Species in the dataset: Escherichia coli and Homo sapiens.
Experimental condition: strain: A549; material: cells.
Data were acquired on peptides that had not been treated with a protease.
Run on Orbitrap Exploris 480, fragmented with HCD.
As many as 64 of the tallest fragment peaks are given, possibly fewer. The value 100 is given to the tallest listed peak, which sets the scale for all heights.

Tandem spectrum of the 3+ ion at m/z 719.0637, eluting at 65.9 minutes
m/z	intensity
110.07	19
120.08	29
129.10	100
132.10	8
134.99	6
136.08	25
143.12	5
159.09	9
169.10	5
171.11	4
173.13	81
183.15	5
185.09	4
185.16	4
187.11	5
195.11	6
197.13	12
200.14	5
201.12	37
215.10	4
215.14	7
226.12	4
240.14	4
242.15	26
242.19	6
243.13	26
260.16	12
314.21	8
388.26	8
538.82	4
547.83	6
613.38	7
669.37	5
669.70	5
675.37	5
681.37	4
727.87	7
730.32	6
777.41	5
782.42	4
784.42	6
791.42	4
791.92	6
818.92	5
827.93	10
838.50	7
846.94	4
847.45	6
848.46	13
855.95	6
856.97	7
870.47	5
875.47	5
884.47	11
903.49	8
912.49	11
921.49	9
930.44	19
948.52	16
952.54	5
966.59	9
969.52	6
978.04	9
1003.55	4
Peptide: SILEEDKDWRPAITIKQI
ID confidence: 99%
Lower-ranked matches: none found
Mods: none; Error: +0.4 ppm; Share of listed intensity explained: 53%; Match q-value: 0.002; Precursor neutral mass: 2154.169 Da; Stretches of unproven order: S1-I2, E5-D8, W9-I13
Explained peaks:
- y1, 132.10
- y2, 260.16
- y3, 388.26
- y10++, 613.38
- y14++, 856.97
- y15++, 921.49
- y16++, 978.04
- b2, 201.12
- b3, 314.21
- b8, 930.44
- b13++, 777.41
- b14++, 827.93
- b15++, 884.47
- b16++, 948.52
- y2-H2O, 242.15
- y2-NH3, 243.13
- y14-NH3++, 848.46
- y15-H2O++, 912.49
- y16-NH3++, 969.52
- b14-H2O++, 818.92
- b15-H2O++, 875.47
- b17-H2O++, 1003.55
- a2, 173.13
- internal PA, 169.10
- internal IT-H2O, 197.13
- internal IT, 215.14
- internal IK, 242.19
- imm. W, 159.09